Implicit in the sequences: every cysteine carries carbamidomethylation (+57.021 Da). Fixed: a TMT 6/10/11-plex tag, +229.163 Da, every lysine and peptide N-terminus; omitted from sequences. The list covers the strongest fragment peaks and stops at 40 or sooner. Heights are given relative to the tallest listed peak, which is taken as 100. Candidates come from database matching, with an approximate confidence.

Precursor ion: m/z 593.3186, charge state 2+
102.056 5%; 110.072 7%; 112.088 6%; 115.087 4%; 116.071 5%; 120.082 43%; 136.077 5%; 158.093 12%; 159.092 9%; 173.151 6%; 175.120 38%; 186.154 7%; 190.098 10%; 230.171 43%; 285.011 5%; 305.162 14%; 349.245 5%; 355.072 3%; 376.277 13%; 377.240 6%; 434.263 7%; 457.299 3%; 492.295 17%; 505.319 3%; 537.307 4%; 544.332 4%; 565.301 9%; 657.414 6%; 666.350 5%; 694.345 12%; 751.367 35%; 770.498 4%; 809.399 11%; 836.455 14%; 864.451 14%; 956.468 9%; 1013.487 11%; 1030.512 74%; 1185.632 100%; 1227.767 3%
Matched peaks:
ion	m/z
y1	175.120
y4	492.295
y7	809.399
b1	377.240
b2	434.263
b3	565.301
b4	694.345
b5	751.367
b6	864.451
y1-17	158.093
y2-17	305.162
a1	349.245
a3	537.307
a4	666.350
a6	836.455
p	1185.632
imm E	102.056
imm R-17	112.088
imm F	120.082
whole tag	230.171
ID: FGMEGLFR
ID confidence: 99%
PTMs: only the fixed ones
Precursor error: +1.0 ppm
Share of listed intensity explained: 68%
Backbone bonds with an ion: 7 of 7
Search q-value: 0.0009
Observed mass: 1184.623 Da

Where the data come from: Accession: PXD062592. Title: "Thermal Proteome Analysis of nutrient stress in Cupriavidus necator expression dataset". Sample from Cupriavidus necator H16. Sample conditions: strain: H16; material: cells. Digestion enzyme: trypsin. Acquired on Q Exactive. The peak lists were processed by MaxQuant, which moves fragments of known charge to their 1+ m/z.